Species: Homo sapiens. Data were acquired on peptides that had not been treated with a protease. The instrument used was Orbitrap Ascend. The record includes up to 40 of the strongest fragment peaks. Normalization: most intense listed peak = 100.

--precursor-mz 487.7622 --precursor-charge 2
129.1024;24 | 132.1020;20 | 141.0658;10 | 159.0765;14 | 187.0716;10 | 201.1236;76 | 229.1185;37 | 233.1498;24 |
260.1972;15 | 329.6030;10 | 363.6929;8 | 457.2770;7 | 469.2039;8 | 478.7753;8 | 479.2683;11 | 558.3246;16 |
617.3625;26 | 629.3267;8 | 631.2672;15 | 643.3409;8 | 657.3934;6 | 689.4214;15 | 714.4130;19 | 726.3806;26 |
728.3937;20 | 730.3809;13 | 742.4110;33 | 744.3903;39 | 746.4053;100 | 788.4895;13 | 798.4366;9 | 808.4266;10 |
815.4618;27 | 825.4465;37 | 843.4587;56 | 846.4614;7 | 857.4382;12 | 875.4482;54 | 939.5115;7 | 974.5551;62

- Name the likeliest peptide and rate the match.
  VEEGSNVKL, probability 95%

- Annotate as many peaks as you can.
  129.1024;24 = ? | 132.1020;20 = y1 | 141.0658;10 = ? | 159.0765;14 = ? | 187.0716;10 = ? | 201.1236;76 = a2 | 229.1185;37 = b2 | 233.1498;24 = ? |
260.1972;15 = y2 | 329.6030;10 = ? | 363.6929;8 = ? | 457.2770;7 = ? | 469.2039;8 = ? | 478.7753;8 = ? | 479.2683;11 = ? | 558.3246;16 = ? |
617.3625;26 = y6 | 629.3267;8 = ? | 631.2672;15 = ? | 643.3409;8 = ? | 657.3934;6 = ? | 689.4214;15 = ? | 714.4130;19 = ? | 726.3806;26 = ? |
728.3937;20 = y7-H2O | 730.3809;13 = ? | 742.4110;33 = ? | 744.3903;39 = ? | 746.4053;100 = y7 | 788.4895;13 = ? | 798.4366;9 = ? | 808.4266;10 = ? |
815.4618;27 = ? | 825.4465;37 = ? | 843.4587;56 = ? | 846.4614;7 = ? | 857.4382;12 = y8-H2O | 875.4482;54 = y8 | 939.5115;7 = ? | 974.5551;62 = ?

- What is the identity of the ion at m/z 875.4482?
  The ion observed at m/z 875.4482 is y8. It represents the last 8 residues (EEGSNVKL), charge 1+.

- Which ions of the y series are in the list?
  y1, y2, y6, y7 and y8.